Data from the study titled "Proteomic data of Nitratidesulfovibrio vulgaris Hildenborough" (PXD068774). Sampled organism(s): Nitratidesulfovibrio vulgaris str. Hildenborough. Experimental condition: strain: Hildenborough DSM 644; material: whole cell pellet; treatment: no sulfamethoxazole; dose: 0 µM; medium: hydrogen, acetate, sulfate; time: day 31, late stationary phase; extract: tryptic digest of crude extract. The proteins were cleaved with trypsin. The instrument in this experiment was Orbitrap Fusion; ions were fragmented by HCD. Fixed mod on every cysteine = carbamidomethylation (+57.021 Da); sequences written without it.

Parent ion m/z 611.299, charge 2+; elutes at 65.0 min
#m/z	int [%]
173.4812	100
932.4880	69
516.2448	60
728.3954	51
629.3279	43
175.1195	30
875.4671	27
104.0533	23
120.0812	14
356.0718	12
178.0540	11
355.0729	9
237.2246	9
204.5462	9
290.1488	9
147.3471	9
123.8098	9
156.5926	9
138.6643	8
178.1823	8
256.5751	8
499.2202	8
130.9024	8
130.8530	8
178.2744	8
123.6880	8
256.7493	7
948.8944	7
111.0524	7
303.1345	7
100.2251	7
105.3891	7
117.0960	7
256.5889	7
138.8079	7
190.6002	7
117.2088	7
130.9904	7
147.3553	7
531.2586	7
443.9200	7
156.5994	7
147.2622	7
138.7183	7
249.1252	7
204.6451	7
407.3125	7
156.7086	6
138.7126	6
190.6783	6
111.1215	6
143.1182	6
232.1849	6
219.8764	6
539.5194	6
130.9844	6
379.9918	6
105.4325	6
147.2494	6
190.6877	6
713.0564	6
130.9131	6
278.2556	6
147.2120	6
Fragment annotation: 175.1195: y1, 290.1488: y2, 516.2448: y4, 629.3279: y5, 728.3954: y6, 875.4671: y7, 932.4880: y8, 499.2202: y4-NH3, 104.0533: imm(M), 120.0812: imm(F)
Possible sequences:
- TGMGFVLPEDR - 99%
Modified residues: none
Intensity explained: 41%
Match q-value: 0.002
Neutral mass: 1220.583 Da
Residues the ladder does not order: T1-M3, P8-E9